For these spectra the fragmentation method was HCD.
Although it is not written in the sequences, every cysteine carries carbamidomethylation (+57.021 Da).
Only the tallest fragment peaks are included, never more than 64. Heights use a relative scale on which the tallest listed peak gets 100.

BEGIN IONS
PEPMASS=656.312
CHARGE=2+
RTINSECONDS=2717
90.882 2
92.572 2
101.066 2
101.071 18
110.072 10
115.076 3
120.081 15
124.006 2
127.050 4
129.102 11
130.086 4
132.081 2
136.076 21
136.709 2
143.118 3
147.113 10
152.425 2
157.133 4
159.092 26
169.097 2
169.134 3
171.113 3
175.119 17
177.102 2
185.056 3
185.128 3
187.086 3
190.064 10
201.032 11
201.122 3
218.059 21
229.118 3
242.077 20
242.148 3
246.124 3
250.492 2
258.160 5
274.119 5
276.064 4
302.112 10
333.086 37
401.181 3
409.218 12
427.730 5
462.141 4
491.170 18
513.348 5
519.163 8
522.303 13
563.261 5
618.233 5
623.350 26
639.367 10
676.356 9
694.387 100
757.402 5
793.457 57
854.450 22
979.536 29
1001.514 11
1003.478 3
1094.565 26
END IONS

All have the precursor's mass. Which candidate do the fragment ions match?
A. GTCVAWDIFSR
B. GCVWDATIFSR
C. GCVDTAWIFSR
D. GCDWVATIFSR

It is D, GCDWVATIFSR.

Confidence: 0.99
Assignments: {"175.12": "y1", "409.22": "y3", "522.30": "y4", "623.35": "y5", "694.39": "y6", "793.46": "y7", "979.54": "y8", "1094.57": "y9", "218.06": "b2", "333.09": "b3", "519.16": "b4", "618.23": "b5", "190.06": "a2", "491.17": "a4", "143.12": "internal VA-CO", "171.11": "internal VA", "274.12": "internal DW-CO", "276.06": "internal CD", "302.11": "internal DW", "401.18": "internal DWV", "462.14": "internal CDW", "120.08": "Imm-F", "159.09": "Imm-W"}